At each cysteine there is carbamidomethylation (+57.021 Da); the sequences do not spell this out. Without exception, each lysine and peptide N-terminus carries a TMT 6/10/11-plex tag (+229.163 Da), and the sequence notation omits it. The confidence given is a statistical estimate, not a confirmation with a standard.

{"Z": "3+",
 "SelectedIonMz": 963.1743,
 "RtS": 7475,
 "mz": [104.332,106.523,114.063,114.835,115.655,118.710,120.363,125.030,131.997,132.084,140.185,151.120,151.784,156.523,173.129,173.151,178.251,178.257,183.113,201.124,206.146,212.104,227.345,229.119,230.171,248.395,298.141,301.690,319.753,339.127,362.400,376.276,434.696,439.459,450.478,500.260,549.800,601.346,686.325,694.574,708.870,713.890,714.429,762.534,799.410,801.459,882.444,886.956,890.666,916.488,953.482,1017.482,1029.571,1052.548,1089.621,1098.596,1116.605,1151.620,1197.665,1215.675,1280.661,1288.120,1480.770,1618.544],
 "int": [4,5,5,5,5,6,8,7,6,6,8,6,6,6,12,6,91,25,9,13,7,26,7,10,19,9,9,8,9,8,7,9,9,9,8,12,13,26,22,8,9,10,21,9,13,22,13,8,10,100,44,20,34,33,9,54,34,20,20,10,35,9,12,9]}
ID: IEEISDLSVQTVEVVAM(ox)LGEHSTR, probability 90%
Formula: C120[13C]4H208N31[15N]O44S
Precursor error: +5.7 ppm
Explained intensity: 53%
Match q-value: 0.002
Source protein: Methyl-accepting chemotaxis sensory transducer (Dhaf_0686, B8FVW4)
Residues: 217-240
Organism: Desulfitobacterium hafniense
Neutral mass: 2886.501 Da
Order not shown by the fragments: I1-E3, Q10-V15, A16-M17, G19-E20, H21-R24
Marked peaks:
| m/z | ion |
|---|---|
| 916.488 | b6 |
| 1098.596 | b8-H2O |
| 953.482 | y9-CH4SO |
| 1280.661 | y12-CH4SO |
| 1029.571 | b7 |
| 1116.605 | b8 |
| 1052.548 | y10-CH4SO |
| 601.346 | b3 |
| 801.459 | b5 |
| 686.325 | y6 |
| 714.429 | b4 |
| 1017.482 | y9 |
| 1197.665 | b9-H2O |
| 1151.620 | y11-CH4SO |
| 230.171 | tag ion |
| 882.444 | y8-CH4SO |
| 799.410 | y7 |
| 500.260 | y4 |
| 1215.675 | b9 |

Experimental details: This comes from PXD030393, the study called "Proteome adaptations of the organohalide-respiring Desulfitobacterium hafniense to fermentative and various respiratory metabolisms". Sample source (organism): Desulfitobacterium hafniense DCB-2. enzyme=trypsin. The mass spectrometer used was Orbitrap Fusion Lumos, with HCD as the fragmentation method.